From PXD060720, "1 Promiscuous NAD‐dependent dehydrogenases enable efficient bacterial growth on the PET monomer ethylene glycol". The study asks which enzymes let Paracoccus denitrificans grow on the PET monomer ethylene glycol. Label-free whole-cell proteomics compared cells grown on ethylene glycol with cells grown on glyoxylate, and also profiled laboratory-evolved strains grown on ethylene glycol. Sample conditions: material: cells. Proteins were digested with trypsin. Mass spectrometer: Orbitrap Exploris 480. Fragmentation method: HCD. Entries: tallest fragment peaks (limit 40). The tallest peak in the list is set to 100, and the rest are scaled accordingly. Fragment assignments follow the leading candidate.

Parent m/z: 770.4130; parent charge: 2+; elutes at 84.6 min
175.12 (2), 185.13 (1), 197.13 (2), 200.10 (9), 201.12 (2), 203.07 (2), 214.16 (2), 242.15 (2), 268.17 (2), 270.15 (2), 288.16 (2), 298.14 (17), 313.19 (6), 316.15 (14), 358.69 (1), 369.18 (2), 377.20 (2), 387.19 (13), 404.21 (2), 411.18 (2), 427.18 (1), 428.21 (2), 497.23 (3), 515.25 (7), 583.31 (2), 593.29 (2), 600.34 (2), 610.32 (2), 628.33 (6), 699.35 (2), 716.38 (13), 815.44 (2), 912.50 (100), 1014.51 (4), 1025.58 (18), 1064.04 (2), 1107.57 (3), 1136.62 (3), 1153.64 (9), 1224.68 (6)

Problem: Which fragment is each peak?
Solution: {"912.50": "y8", "1025.58": "y9", "298.14": "b3-H2O", "316.15": "b3", "716.38": "y6", "387.19": "b4", "200.10": "internal AQ", "1153.64": "y10", "515.25": "b5", "1224.68": "y11", "313.19": "internal IAQ", "628.33": "b6", "497.23": "b5-H2O", "1136.62": "y10-NH3", "203.07": "b2", "610.32": "b6-H2O", "815.44": "y7", "175.12": "y1", "377.20": "y3", "369.18": "b4-H2O", "197.13": "internal PV", "600.34": "a6", "699.35": "y6-NH3", "214.16": "internal QL-CO", "242.15": "internal QL", "288.16": "a3", "201.12": "internal SI", "185.13": "internal IA"}

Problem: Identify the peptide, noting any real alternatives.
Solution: DSIAQLPVPLEMAR [firm]

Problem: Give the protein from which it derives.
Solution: Valine--tRNA ligase (valS, A1B4H8), residues 554 to 567.

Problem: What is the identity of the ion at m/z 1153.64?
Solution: m/z 1153.64 is identified as y10, representing the last 10 residues (QLPVPLEMAR), charge 1+.